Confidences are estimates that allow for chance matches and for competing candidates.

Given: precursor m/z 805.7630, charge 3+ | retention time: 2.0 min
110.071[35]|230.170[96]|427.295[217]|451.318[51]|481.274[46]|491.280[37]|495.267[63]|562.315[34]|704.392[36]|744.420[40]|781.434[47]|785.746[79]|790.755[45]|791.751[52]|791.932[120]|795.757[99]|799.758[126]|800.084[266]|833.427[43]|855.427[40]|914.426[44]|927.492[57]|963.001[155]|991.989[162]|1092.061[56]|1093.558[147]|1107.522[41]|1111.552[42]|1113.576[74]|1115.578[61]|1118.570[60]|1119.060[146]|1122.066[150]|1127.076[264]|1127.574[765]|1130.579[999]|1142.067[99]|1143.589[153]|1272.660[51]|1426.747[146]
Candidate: (+304.21)-GEAAAERPGEAAVASSPSK(+304.21) + a sodium ion in place of a proton (+21.982 Da) (site open)
Reliability: 40%
Precursor neutral mass: 2414.267 Da
Assignments:
110.071[35] ?|230.170[96] ?|427.295[217] ?|451.318[51] y1|481.274[46] ?|491.280[37] b2|495.267[63] b7++|562.315[34] b3|704.392[36] b5|744.420[40] ?|781.434[47] ?|785.746[79] ?|790.755[45] ?|791.751[52] ?|791.932[120] y13++|795.757[99] ?|799.758[126] parent-H2O+++|800.084[266] parent-NH3+++|833.427[43] b6|855.427[40] ?|914.426[44] ?|927.492[57] y16++|963.001[155] y17++|991.989[162] ?|1092.061[56] ?|1093.558[147] ?|1107.522[41] ?|1111.552[42] ?|1113.576[74] ?|1115.578[61] ?|1118.570[60] ?|1119.060[146] ?|1122.066[150] ?|1127.076[264] ?|1127.574[765] ?|1130.579[999] ?|1142.067[99] ?|1143.589[153] b9|1272.660[51] y10|1426.747[146] y12

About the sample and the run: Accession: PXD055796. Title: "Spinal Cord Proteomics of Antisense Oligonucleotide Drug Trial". Source species: Homo sapiens. Sample details: run type: fraction series; material: spinal cord tissue; extract: high-pH reversed-phase peptide fraction; fraction: 56. The digestion used trypsin. Instrument used: Orbitrap Astral. Fragmentation used: HCD.